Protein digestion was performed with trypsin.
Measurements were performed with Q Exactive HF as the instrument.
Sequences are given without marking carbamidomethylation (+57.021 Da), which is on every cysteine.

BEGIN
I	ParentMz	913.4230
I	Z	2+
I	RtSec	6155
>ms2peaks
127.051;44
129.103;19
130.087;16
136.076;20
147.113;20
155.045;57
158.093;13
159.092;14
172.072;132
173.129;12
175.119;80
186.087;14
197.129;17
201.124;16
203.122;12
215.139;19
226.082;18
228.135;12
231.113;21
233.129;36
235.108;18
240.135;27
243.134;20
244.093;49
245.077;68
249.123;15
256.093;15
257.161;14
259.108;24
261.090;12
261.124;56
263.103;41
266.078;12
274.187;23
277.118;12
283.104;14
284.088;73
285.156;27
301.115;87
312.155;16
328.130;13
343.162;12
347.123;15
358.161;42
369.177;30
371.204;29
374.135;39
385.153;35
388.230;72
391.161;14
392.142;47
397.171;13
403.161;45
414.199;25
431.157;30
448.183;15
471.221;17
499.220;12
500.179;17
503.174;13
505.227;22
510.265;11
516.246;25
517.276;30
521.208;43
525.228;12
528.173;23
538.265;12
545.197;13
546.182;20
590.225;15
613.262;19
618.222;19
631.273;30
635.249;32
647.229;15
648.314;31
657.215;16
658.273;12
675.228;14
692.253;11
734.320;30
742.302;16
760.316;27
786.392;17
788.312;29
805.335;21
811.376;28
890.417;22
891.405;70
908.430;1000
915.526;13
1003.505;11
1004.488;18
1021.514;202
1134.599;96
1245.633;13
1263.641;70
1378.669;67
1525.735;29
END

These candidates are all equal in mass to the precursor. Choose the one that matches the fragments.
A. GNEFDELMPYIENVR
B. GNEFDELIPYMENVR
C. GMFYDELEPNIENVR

Chosen: B (GNEFDELIPYMENVR).

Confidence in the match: 99%
Fragment matches: y1 +R 175.119, y2 +V 274.187, y3 +N 388.230, y4 +E 517.276, y5 +M 648.314, y6 +Y 811.376, y7 +P 908.430, y8 +I 1021.514, y9 +L 1134.599, y10 +E 1263.641, y11 +D 1378.669, y12 +F 1525.735, b2 +GN 172.072, b3 +E 301.115, b4 +F 448.183, b6 +DE 692.253, b7 +L 805.335, y1-NH3 158.093, y2-NH3 257.161, y3-NH3 371.204, y7-H2O 890.417, y7-NH3 891.405, y8-H2O 1003.505, y8-NH3 1004.488, y10-H2O 1245.633, b2-NH3 155.045, b3-H2O 283.104, b3-NH3 284.088, b4-NH3 431.157, b5-H2O 545.197, b5-NH3 546.182, b6-NH3 675.228, b7-NH3 788.312, internal-EL-CO 215.139, internal-NE-H2O 226.082, internal-PY-CO 233.129, internal-FD-CO 235.108, internal-EL 243.134, internal-NE 244.093, internal-DE 245.077, internal-EF-CO 249.123, internal-EF-H2O 259.108, internal-ME 261.090, internal-PY 261.124, internal-FD 263.103, internal-EF 277.118, internal-ENV 343.162, internal-DEL 358.161, internal-NEF 391.161, internal-FDEL 505.227, internal-PYME 521.208, internal-PYMEN 635.249, internal-PYMENV 734.320, Y immonium 136.076